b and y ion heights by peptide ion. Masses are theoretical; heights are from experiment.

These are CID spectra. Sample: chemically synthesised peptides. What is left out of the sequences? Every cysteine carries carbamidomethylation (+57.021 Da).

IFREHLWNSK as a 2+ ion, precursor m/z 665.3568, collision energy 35
234.145	7	y2
261.160	2	b2
324.179	1	y5^2+
342.185	2	b5^2+
348.188	13	y3
392.709	1	y6^2+
398.727	3	b6^2+
417.261	8	b3
457.230	1	y7^2+
491.767	8	b7^2+
534.267	36	y4
535.281	15	y8^2+
546.303	11	b4
548.788	39	b8^2+
592.304	40	b9^2+
608.815	15	y9^2+
647.351	100	y5
683.362	24	b5
784.410	8	y6
796.446	54	b6
913.453	6	y7
982.526	35	b7
1069.554	5	y8
1096.569	18	b8
1183.601	6	b9

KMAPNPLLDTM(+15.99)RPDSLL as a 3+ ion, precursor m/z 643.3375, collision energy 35
245.186	2	y2
260.143	1	b2
320.168	2	b6^2+
331.180	1	b3
332.218	1	y3
376.710	3	b7^2+
424.221	1	y7^2+
428.233	1	b4
433.252	3	b8^2+
447.245	1	y4
474.745	1	y8^2+
490.765	2	b9^2+
532.258	2	y9^2+
541.289	5	b10^2+
542.276	5	b5
544.298	13	y5
588.800	2	y10^2+
614.807	13	b11^2+
645.342	1	y11^2+
692.857	34	b12^2+
693.869	5	y12^2+
700.399	8	y6
741.384	3	b13^2+
750.890	1	y13^2+
752.412	3	b7
798.897	7	b14^2+
799.416	7	y14^2+
834.935	5	y15^2+
842.413	30	b15^2+
847.434	4	y7
865.496	2	b8
898.955	100	b16^2+
948.482	1	y8
980.523	1	b9
1063.509	2	y9
1081.571	1	b10
1176.593	1	y10
1228.606	1	b11
1289.677	1	y11

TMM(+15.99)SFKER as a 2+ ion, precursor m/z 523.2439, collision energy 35
175.119	56	y1
233.095	20	b2
290.166	3	y4^2+
304.162	25	y2
333.682	2	y5^2+
380.131	8	b3
407.200	100	y6^2+
432.257	31	y3
436.188	13	b7^2+
467.163	10	b4
472.720	48	y7^2+
579.325	18	y4
614.231	6	b5
666.357	59	y5
742.326	24	b6
813.392	65	y6
871.369	49	b7
944.433	1	y7

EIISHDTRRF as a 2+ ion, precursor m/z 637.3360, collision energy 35
243.134	7	b2
290.658	1	b5^2+
322.187	9	y2
348.172	1	b6^2+
356.218	8	b3
416.215	8	y6^2+
443.250	2	b4
459.731	11	y7^2+
476.746	3	b8^2+
478.288	1	y3
516.273	24	y8^2+
554.797	100	b9^2+
572.815	57	y9^2+
579.336	54	y4
580.309	12	b5
694.363	6	y5
695.336	48	b6
796.384	3	b7
831.422	2	y6
918.454	3	y7
952.485	7	b8
1031.538	1	y8
1108.586	1	b9

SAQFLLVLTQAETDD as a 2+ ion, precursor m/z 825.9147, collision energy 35
249.072	1	y2
350.119	3	y3
434.203	3	b4
479.162	2	y4
547.287	10	b5
550.199	7	y5
660.372	35	b6
678.258	10	y6
759.440	100	b7
779.305	34	y7
872.524	22	b8
892.389	65	y8
973.572	11	b9
991.458	40	y9
1101.630	6	b10
1104.542	17	y10
1172.667	3	b11
1217.626	4	y11
1301.710	9	b12
1364.694	4	y12
1402.758	4	b13

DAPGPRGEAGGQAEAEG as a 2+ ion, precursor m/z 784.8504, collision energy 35
276.119	1	y3
284.124	1	b3
341.146	1	b4
390.685	1	b8^2+
405.162	1	y4
426.204	1	b9^2+
438.198	1	b5
476.199	2	y5
483.225	1	b11^2+
547.255	1	b12^2+
566.255	1	y12^2+
582.773	3	b13^2+
594.299	3	b6
604.257	1	y6
614.781	1	y13^2+
643.292	1	y14^2+
647.295	17	b14^2+
651.321	1	b7
661.279	1	y7
682.813	36	b15^2+
691.818	100	y15^2+
718.300	3	y8
727.337	6	y16^2+
747.334	42	b16^2+
780.363	1	b8
789.337	1	y9
851.401	6	b9
908.422	2	b10
918.380	1	y10
965.444	1	b11
975.401	1	y11
1093.502	7	b12
1164.539	6	b13
1228.555	1	y13
1285.577	1	y14
1293.582	7	b14
1364.619	2	b15
1382.630	1	y15

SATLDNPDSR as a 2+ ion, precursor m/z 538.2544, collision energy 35
159.076	2	b2
175.119	1	y1
260.124	12	b3
262.151	15	y2
352.154	1	y6^2+
373.208	11	b4
377.178	2	y3
408.696	1	y7^2+
459.220	100	y8^2+
474.231	35	y4
488.235	20	b5
494.738	3	y9^2+
588.274	33	y5
602.278	12	b6
699.331	1	b7
703.301	73	y6
814.358	12	b8
816.385	30	y7
901.390	2	b9
917.432	18	y8
988.469	1	y9

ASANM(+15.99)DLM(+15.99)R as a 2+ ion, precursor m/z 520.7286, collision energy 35
159.076	2	b2
175.119	12	y1
230.114	2	b3
275.636	1	y4^2+
322.154	16	y2
344.156	6	b4
349.154	3	y5^2+
406.175	27	y6^2+
435.238	13	y3
441.694	100	y7^2+
485.210	37	y8^2+
491.192	20	b5
550.265	35	y4
606.219	5	b6
697.301	23	y5
719.303	2	b7
811.344	24	y6
866.338	9	b8
882.381	10	y7
969.413	1	y8

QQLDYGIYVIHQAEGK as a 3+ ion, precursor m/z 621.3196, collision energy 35
204.134	9	y2
257.124	1	b2
333.177	2	y3
335.169	3	y6^2+
391.711	6	y7^2+
404.214	2	y4
522.777	22	y9^2+
532.273	13	y5
579.319	13	y10^2+
607.830	65	y11^2+
648.299	1	b5
665.843	1	b11^2+
669.331	18	y6
689.362	81	y12^2+
705.320	1	b6
729.872	2	b12^2+
746.875	100	y13^2+
765.391	2	b13^2+
782.416	11	y7
803.417	79	y14^2+
818.404	6	b7
829.912	3	b14^2+
867.446	3	y15^2+
881.484	3	y8
981.468	1	b8
1044.547	2	y9
1080.536	1	b9
1377.716	1	y12

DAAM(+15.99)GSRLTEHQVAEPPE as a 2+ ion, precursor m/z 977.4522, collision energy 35
342.166	100	y3
405.144	1	b4
460.219	1	b9^2+
462.165	1	b5
471.209	3	y4
518.241	1	y9^2+
542.246	1	y5
549.197	1	b6
593.269	2	b11^2+
625.307	4	y11^2+
641.314	4	y6
657.299	17	b12^2+
703.357	1	y12^2+
705.298	1	b7
706.833	25	b13^2+
746.873	1	y13^2+
769.373	3	y7
775.384	19	y14^2+
818.383	2	b8
884.420	3	y16^2+
906.432	10	y8
919.430	5	b9
1035.474	2	y9
1048.473	9	b10
1136.522	1	y10
1185.532	8	b11
1249.606	2	y11
1313.590	6	b12
1405.707	1	y12
1412.659	7	b13
1483.696	6	b14
1492.739	1	y13
1549.760	26	y14
1612.738	39	b15
1696.796	1	y15

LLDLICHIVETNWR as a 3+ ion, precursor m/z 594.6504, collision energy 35
175.119	1	y1
227.175	8	b2
288.648	1	y4^2+
342.202	5	b3
353.169	1	y5^2+
361.198	2	y2
402.704	1	y6^2+
433.234	1	b7^2+
455.286	4	b4
459.246	1	y7^2+
475.241	5	y3
489.776	3	b8^2+
527.775	2	y8^2+
539.310	8	b9^2+
568.370	3	b5
576.289	6	y4
603.831	1	b10^2+
607.790	10	y9^2+
654.355	2	b11^2+
664.332	12	y10^2+
705.331	14	y5
711.376	2	b12^2+
720.874	10	y11^2+
728.401	1	b6
778.388	100	y12^2+
804.400	4	y6
804.416	4	b13^2+
834.930	6	y13^2+
865.460	2	b7
917.484	1	y7
978.544	3	b8
1054.543	1	y8
1077.613	1	b9
1206.655	1	b10
1307.703	1	b11